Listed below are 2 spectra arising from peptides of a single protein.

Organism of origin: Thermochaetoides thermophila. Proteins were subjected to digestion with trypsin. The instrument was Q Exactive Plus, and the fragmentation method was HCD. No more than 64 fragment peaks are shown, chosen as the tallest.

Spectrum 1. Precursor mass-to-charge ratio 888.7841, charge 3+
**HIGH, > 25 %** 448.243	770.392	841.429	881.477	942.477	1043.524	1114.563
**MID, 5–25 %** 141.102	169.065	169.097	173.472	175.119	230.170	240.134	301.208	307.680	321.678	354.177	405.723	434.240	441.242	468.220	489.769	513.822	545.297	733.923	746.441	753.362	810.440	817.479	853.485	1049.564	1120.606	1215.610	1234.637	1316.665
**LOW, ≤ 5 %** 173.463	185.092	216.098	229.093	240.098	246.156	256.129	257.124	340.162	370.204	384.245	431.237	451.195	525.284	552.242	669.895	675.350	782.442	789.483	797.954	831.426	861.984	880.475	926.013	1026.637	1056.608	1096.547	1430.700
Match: [TMT6plex]-AM[Oxidation]PPPAAPAANNTTATTAPNQANAR (0.99)
Marked peaks:
int(PA-CO) 141.102
int(PA) 169.097
y1 175.119
int(NT) 216.098
int(NN) 229.093
intact tag 230.170
int(PAA) 240.134
y2 246.156
int(AAN) 257.124
b1 301.208
int(PNQ) 340.162
int(PAAN) 354.177
b2-CH4SO 384.245
y4 431.237
int(PPPAA) 434.240
b2 448.243
int(PAANN) 468.220
b3 545.297
b6-CH4SO 746.441
y7-NH3 753.362
y7 770.392
a6 782.442
b6 810.440
b7-CH4SO 817.479
y8 841.429
a7 853.485
b7 881.477
y9 942.477
y10 1043.524
b9 1049.564
b10-CH4SO 1056.608
y11-H2O 1096.547
y11 1114.563
b10 1120.606
y12 1215.610
b11 1234.637
y13 1316.665
y14 1430.700

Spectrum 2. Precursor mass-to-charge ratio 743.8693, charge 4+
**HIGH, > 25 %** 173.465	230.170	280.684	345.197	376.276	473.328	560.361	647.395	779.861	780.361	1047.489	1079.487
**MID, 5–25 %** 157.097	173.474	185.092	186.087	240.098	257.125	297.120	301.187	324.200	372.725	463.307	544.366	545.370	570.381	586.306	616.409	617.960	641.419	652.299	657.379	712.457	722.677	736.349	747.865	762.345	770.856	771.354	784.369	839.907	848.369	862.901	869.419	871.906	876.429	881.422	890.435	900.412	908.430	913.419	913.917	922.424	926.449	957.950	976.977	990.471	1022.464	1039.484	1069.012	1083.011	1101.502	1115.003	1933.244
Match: [TMT6plex]-DPSGM[Oxidation]DGNQRPASPSTAENAPSPSK[TMT6plex] (0.99)
Marked peaks:
int(PS-CO) 157.097
int(PS) 185.092
int(NA) 186.087
intact tag 230.170
y3++ 280.684
y4++ 324.200
b1 345.197
y5++ 372.725
y1 376.276
y2 463.307
y3 560.361
b4 586.306
y4 647.395
b10++ 652.299
b12++ 736.349
b13-H2O++ 770.856
b13-NH3++ 771.354
b13++ 779.861
b13++ isotope 780.361
b6-CH4SO 784.369
b6 848.369
b15-H2O++ 862.901
b15++ 871.906
b16-H2O++ 913.419
b16-NH3++ 913.917
b16++ 922.424
b17++ 957.950
b18++ 1022.464
b19++ 1079.487
b20++ 1115.003

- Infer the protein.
  LisH domain-containing protein (CTHT_0047260, G0S9V0, Chaetomium thermophilum).

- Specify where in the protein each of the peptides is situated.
  DPSGMDGNQRPASPSTAENAPSPSK (246-270), AMPPPAAPAANNTTATTAPNQANAR (627-651).

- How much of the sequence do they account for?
  The protein has 849 residues and they cover 50 of them (6%).